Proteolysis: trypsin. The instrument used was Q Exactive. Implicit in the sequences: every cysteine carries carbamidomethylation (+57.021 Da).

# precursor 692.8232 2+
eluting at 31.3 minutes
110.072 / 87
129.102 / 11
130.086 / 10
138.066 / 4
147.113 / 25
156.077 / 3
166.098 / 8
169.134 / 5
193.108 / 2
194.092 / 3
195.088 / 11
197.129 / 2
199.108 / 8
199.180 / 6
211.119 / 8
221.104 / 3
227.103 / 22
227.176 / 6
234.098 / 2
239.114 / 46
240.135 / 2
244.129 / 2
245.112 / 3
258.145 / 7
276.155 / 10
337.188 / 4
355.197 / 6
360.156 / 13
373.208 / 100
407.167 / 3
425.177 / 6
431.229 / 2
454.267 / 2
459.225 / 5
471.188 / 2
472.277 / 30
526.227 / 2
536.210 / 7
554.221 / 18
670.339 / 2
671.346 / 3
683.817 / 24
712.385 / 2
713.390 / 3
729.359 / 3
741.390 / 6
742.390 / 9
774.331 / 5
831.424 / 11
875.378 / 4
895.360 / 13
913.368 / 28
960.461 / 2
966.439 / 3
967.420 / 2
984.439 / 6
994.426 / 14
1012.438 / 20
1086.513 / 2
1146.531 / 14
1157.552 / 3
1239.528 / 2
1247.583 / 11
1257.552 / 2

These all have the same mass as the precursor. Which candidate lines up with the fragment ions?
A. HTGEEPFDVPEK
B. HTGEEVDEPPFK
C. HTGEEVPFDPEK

The peptide is HTGEEPFDVPEK (A). Totals of matched b and y ions: 13 for A, 9 for B and 11 for C.

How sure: confident
Peaks accounted for: 110.072 (imm. H) | 129.102 (y1-18) | 130.086 (y1-17) | 147.113 (y1) | 169.134 (int. VP-28) | 197.129 (int. VP) | 199.108 (int. EP-28) | 211.119 (a2) | 221.104 (b2-18) | 227.103 (int. EP) | 239.114 (b2) | 258.145 (y2-18) | 276.155 (y2) | 355.197 (y3-18) | 360.156 (int. PFD) | 373.208 (y3) | 407.167 (b4-18) | 425.177 (b4) | 454.267 (y4-18) | 459.225 (int. PFDV) | 472.277 (y4) | 526.227 (a5) | 536.210 (b5-18) | 554.221 (b5) | 683.817 (precursor-18^2) | 831.424 (y7) | 895.360 (b8-18) | 913.368 (b8) | 960.461 (y8) | 984.439 (a9) | 994.426 (b9-18) | 1012.438 (b9) | 1146.531 (y10) | 1247.583 (y11)